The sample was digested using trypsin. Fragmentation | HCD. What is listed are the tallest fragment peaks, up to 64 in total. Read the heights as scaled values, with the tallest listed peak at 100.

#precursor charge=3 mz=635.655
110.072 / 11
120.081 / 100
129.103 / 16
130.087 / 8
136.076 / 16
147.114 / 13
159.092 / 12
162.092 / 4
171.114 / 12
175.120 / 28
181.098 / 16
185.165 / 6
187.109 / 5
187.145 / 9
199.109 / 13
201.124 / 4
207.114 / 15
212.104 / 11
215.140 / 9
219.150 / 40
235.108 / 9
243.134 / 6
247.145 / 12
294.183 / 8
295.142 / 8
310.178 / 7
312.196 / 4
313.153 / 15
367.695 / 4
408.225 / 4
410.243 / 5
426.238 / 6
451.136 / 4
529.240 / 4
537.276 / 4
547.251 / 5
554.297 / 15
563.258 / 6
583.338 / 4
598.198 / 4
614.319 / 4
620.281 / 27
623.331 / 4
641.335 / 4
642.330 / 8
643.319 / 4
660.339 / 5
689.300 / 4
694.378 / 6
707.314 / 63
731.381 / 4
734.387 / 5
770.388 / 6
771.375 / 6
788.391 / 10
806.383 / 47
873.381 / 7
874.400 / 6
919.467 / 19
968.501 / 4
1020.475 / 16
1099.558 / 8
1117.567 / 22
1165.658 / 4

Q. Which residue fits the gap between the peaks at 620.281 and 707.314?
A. Difference 87.033, in line with serine (S) (residue mass 87.032).

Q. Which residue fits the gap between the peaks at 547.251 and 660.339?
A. Difference 113.088, in line with leucine or isoleucine (L/I) (residue mass 113.084).

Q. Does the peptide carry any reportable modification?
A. No, none.

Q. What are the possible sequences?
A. FSPNTLQPTIVSGSWDR (prob. 99%)

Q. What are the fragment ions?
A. immonium F 120.081; immonium W 159.092; int. PT-28 171.114; y1 175.120; int. PT-18 181.098; int. VS 187.109; int. TL-28 187.145; int. PT 199.109; a2 207.114; int. PN 212.104; int. TL 215.140; b2 235.108; int. PNT-18 295.142; int. PNT 313.153; int. PNTL 426.238; b5-18 529.240; b5 547.251; int. PNTLQ 554.297; y4 563.258; y11-18^2+ 614.319; y5 620.281; b6-18 642.330; b6 660.339; y6-18 689.300; y6 707.314; b7-18 770.388; b7-17 771.375; b7 788.391; y7 806.383; y8 919.467; y10 1117.567

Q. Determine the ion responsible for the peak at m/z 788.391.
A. The ion at m/z 788.391 is b7, corresponding to the first 7 residues (FSPNTLQ), charge 1+.

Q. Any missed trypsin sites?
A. Zero missed sites.

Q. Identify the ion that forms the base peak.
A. The peak at m/z 120.081 is immonium F: the immonium ion of phenylalanine.